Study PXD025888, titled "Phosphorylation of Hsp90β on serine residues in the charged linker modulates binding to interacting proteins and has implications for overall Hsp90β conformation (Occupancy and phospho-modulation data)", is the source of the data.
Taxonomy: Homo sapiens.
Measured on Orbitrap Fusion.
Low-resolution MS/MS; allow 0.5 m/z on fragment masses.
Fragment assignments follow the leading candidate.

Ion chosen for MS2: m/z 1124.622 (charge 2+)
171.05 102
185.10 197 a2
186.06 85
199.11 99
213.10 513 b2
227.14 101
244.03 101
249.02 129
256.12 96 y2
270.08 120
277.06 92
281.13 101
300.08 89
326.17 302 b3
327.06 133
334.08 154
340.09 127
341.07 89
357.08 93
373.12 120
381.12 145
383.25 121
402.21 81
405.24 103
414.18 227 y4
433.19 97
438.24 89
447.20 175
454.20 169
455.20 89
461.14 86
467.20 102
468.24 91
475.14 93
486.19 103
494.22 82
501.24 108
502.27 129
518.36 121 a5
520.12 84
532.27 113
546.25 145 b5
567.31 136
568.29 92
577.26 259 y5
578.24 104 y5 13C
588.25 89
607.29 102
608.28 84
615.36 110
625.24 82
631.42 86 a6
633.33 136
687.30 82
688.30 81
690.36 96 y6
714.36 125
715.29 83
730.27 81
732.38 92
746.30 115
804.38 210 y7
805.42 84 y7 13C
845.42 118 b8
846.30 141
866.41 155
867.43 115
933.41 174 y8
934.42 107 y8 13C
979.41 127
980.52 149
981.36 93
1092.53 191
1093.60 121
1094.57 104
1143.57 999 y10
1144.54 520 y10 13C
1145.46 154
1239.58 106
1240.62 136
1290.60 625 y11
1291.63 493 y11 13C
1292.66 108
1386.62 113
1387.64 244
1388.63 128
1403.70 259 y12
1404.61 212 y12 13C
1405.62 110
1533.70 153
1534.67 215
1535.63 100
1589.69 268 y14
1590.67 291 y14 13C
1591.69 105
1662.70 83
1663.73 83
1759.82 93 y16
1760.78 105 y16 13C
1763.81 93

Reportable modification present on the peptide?
Yes, namely a heavy SILAC label on K20.

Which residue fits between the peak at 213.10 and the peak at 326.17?
The separation is 113.07, consistent with leucine or isoleucine (L/I) at residue mass 113.08.

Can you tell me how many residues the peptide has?
Length: 20 residues.

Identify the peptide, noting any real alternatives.
VLLYGLGEIFPIENIYSATK[Label:13C(6)15N(2)] - secure